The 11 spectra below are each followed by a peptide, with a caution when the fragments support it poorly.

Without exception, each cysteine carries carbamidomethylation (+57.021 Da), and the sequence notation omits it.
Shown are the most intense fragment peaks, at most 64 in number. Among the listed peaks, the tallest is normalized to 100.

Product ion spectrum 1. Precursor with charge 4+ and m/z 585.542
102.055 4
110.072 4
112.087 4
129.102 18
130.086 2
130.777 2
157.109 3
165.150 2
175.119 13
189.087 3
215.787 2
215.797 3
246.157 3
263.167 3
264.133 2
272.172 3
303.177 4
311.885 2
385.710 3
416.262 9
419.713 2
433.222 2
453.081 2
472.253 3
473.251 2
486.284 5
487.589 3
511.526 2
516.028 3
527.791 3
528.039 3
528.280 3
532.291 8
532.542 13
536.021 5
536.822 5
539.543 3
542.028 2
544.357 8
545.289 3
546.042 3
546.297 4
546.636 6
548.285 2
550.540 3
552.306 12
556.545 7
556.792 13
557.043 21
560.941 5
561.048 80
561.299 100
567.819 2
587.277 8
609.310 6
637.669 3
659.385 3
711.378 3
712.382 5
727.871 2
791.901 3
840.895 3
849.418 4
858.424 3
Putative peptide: not identified

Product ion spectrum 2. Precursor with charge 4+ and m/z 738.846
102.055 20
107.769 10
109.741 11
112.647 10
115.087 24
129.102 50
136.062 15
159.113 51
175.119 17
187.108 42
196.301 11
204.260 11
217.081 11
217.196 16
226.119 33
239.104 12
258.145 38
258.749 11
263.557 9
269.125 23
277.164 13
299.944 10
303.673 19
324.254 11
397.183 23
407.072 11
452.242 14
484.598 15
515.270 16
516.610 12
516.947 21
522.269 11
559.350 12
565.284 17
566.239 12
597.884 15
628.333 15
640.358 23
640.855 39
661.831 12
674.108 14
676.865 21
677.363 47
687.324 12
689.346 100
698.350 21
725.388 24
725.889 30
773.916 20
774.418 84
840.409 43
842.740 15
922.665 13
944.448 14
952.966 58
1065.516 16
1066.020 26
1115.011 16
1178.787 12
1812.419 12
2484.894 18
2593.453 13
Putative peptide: unassigned

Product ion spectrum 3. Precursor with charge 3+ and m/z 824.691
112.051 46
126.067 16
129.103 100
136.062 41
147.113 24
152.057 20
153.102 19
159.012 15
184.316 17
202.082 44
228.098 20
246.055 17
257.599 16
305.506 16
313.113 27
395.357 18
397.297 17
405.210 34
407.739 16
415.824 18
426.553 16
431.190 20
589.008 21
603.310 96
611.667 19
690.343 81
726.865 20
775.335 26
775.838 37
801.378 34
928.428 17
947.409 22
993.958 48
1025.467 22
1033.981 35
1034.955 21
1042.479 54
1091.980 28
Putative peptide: no reliable match

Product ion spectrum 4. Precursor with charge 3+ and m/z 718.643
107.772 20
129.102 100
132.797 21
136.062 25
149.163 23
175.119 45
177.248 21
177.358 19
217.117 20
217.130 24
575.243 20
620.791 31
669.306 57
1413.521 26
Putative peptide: no confident match

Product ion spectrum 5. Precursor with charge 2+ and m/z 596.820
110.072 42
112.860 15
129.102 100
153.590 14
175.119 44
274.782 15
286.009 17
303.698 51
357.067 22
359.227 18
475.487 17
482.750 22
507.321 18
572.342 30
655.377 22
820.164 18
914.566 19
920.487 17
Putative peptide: unidentified

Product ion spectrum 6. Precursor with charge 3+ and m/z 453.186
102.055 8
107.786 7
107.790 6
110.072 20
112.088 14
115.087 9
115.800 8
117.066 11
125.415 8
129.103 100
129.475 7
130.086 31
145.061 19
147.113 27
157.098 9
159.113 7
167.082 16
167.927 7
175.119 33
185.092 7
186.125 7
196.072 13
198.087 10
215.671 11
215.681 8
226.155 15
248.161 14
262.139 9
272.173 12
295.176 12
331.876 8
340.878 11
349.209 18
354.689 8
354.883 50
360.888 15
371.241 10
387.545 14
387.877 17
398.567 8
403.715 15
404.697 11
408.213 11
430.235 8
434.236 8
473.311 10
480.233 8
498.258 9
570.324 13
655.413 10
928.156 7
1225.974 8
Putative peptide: unknown

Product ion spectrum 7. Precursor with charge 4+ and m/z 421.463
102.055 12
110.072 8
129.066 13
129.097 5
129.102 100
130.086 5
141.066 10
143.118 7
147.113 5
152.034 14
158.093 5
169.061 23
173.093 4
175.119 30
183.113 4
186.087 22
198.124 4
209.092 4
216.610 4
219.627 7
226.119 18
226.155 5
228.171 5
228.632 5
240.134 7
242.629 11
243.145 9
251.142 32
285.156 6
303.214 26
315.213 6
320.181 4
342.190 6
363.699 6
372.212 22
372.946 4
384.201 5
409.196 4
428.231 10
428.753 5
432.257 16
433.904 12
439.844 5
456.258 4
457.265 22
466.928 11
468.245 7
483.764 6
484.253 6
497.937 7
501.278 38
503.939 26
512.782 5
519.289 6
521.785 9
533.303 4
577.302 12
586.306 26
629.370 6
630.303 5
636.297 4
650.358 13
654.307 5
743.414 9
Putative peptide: not identified

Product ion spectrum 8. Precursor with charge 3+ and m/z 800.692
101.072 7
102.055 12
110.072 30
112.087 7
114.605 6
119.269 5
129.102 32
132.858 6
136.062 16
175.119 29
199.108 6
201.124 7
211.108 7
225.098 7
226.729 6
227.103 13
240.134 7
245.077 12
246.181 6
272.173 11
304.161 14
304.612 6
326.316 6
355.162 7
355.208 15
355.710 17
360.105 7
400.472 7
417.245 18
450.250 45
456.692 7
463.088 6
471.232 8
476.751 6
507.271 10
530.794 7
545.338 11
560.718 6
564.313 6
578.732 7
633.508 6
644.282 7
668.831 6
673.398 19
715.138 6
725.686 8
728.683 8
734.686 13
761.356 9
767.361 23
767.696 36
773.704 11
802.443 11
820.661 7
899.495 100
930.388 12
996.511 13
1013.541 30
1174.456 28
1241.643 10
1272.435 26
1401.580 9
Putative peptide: unassigned

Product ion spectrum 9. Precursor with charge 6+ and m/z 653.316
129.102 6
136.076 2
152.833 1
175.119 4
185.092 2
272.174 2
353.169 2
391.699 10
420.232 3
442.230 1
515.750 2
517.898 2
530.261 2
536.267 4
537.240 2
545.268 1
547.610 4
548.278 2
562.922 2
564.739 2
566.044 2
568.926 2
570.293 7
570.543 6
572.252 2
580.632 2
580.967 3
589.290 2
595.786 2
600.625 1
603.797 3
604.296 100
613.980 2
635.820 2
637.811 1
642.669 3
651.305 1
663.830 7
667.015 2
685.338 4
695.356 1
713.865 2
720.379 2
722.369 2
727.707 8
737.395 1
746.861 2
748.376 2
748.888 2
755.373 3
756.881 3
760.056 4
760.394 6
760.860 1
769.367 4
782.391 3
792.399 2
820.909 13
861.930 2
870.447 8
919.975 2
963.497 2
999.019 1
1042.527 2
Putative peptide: unidentified

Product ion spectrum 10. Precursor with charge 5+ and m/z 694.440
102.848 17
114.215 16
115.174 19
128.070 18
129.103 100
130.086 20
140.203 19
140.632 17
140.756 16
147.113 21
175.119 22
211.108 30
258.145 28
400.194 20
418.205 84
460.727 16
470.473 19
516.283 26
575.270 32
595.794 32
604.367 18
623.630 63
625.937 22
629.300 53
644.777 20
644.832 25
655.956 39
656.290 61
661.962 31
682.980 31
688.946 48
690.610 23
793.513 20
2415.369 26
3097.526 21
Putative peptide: unidentified

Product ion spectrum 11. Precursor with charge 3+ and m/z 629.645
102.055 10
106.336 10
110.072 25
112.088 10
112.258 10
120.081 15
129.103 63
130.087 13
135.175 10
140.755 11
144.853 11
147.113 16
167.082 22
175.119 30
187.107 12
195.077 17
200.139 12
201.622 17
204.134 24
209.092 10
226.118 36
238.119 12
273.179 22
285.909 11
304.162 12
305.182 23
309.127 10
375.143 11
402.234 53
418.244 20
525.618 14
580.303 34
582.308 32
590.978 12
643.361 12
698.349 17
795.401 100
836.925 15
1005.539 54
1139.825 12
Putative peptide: none found

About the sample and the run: The sample comes from Homo sapiens. Data were collected on Q Exactive HF.